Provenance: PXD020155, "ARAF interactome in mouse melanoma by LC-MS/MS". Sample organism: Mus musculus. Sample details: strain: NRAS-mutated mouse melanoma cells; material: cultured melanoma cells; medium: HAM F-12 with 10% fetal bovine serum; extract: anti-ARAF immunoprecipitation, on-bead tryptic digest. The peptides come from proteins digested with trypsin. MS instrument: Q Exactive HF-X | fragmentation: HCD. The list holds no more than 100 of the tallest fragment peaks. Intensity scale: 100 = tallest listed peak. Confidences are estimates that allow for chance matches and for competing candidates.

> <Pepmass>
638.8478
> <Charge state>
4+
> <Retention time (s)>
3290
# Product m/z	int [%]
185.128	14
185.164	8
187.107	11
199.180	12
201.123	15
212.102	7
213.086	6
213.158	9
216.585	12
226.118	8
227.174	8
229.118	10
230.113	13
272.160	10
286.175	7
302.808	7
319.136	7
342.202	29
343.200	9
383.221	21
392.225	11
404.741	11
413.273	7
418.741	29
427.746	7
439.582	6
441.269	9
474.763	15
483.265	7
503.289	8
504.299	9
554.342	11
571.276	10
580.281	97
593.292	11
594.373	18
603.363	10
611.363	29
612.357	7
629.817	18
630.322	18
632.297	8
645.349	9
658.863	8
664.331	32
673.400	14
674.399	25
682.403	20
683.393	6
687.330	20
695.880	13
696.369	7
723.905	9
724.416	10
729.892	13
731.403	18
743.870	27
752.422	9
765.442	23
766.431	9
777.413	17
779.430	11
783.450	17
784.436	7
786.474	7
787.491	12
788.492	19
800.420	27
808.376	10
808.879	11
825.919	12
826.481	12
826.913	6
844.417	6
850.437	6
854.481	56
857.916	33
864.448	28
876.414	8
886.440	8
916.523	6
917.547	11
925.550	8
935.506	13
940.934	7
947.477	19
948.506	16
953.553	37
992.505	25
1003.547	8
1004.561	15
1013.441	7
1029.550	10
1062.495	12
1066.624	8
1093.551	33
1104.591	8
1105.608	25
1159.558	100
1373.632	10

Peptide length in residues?
It has 25 residues.

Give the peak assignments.
731.403 (y7), 947.477 (y9 +SE), 1062.495 (y10 +D), 1159.558 (y11 +P), 580.281 (y11 2+), 629.817 (y12 2+ +V), 1373.632 (y13 +D), 687.330 (y13 2+), 743.870 (y14 2+ +L), 800.420 (y15 2+ +L), 554.342 (b5), 611.363 (b6 +G), 682.403 (b7 +A), 783.450 (b8 +T), 392.225 (b8 2+), 854.481 (b9 +A), 427.746 (b9 2+), 953.553 (b10 +V), 1066.624 (b11 +L), 571.276 (y11-H2O 2+), 765.442 (b8-H2O), 766.431 (b8-NH3), 383.221 (b8-H2O 2+), 418.741 (b9-H2O 2+), 925.550 (a10), 185.164 (internal-LV-CO), 199.180 (internal-LL-CO), 201.123 (internal-LD-CO), 212.102 (internal-GAT-H2O), 213.086 (internal-PD), 213.158 (internal-LV), 227.174 (internal-LL), 229.118 (internal-LD), 230.113 (internal-GAT), 272.160 (internal-TAV), 342.202 (internal-LLD), 441.269 (internal-VLLD), 630.322 (y12 2+ M+1)

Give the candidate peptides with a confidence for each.
1. RLVGQGATAVLLDVPDSEGEAQAKK (confidence 99%)
Probable second peptide in the scan: AITGASLADIM(ox)AK, 2+, precursor 639.34. Ions: 185.128 (b2), 286.175 (b3), 593.292 (y5), 664.331 (y6), 777.413 (y7), 864.448 (y8), 992.505 (y10), 1093.551 (y11)